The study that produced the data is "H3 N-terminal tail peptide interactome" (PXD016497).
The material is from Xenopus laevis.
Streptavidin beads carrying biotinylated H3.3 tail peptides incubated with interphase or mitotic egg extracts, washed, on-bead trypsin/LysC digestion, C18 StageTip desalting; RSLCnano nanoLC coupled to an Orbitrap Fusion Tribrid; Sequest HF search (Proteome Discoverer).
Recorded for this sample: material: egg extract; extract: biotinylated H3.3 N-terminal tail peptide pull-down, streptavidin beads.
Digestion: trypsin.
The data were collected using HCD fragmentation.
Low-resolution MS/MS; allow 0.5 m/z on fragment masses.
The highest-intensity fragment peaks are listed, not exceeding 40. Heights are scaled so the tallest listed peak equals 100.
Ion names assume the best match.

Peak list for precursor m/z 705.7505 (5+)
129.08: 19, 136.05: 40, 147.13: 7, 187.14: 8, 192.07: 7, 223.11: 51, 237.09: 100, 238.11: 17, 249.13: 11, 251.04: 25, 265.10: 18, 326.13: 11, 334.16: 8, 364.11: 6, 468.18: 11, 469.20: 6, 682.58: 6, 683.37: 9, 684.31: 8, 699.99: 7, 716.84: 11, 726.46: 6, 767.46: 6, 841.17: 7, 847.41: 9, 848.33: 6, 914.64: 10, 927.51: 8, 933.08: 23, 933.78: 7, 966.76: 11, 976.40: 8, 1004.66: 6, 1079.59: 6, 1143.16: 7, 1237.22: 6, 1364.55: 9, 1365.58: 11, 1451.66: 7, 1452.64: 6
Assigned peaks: y1+ = 147.13, y4+ = 468.18, y7+ = 847.41, y8+ = 976.40, y11+ = 1364.55, y12+ = 1451.66, y12++ = 726.46, y15++ = 914.64, y19++ = 1143.16, y23+++ = 933.08, y24+++ = 966.76, b2+ = 265.10, y1-H2O+ = 129.08, b3-H2O+ = 334.16, a2+ = 237.09, immonium Y = 136.05, y12+ M+1 = 1452.64
Interpretation: TYSYLTPDLWKETVFTKSPYQEYTDHLAK [99%]
Modifications: none; Calculated monoisotopic mass: 3523.7188 Da; Precursor mass error: -0.7 ppm; Explained intensity: 55%; Backbone bonds with an ion: 11 of 28; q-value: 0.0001; Organism: Xenopus laevis